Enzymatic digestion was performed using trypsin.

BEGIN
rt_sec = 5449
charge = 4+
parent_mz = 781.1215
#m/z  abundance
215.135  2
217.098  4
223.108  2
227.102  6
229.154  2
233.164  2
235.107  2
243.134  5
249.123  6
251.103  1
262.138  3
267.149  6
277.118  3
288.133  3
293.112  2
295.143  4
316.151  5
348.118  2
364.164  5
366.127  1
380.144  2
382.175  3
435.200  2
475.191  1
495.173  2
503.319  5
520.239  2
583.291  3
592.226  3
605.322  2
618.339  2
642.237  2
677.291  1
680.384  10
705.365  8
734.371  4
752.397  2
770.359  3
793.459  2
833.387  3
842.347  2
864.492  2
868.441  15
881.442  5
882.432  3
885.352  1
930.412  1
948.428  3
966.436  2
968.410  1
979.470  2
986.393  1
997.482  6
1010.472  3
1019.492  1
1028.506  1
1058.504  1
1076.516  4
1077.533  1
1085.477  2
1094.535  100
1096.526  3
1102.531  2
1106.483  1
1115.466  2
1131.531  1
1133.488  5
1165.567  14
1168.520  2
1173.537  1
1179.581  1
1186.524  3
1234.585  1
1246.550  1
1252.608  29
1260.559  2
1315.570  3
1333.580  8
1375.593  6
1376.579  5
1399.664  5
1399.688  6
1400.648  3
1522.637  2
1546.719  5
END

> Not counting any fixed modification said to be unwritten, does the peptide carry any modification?
No reportable modification.

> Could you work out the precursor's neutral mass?
(m/z − 1.00728) × 4 = 3120.457 Da.

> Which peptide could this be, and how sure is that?
SLDSYEFKDTFLEFFSAPEYSDLKDK 0.99

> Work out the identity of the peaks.
y2 262.138, y4 503.319, y5 618.339, y6 705.365, y7 868.441, y8 997.482, y9 1094.535, y10 1165.567, y10 2+ 583.291, y11 1252.608, y12 1399.664, y13 1546.719, y18 2+ 1076.516, b3 316.151, b7 842.347, b9 1085.477, b10 1186.524, b11 1333.580, y8-H2O 979.470, y11-H2O 1234.585, y17-NH3 2+ 1010.472, y19-H2O 2+ 1131.531, b6-H2O 677.291, b10-H2O 1168.520, b11-H2O 1315.570, FS-H2O internal 217.098, SY-CO internal 223.108, PE internal 227.102, FS internal 235.107, LE internal 243.134, TF internal 249.123, SY internal 251.103, FF-CO internal 267.149, EF internal 277.118, YE internal 293.112, FF internal 295.143, DSY-H2O internal 348.118, FFS-H2O internal 364.164, DSY internal 366.127, SYE internal 380.144, FFS internal 382.175, DSYE internal 495.173, EFKD internal 520.239, PEYSD internal 592.226

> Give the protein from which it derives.
Leukotriene A(4) hydrolase (SMACR_06601, A0A8S9A0U2), residues 474 to 499.

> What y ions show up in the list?
y2, y4, y5, y6, y7, y8, y9, y10, y11, y12, y13 and y18.

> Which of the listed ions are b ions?
b3, b7, b9, b10 and b11.

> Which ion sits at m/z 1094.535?
The ion y9 accounts for m/z 1094.535: the last 9 residues (PEYSDLKDK), charge 1+.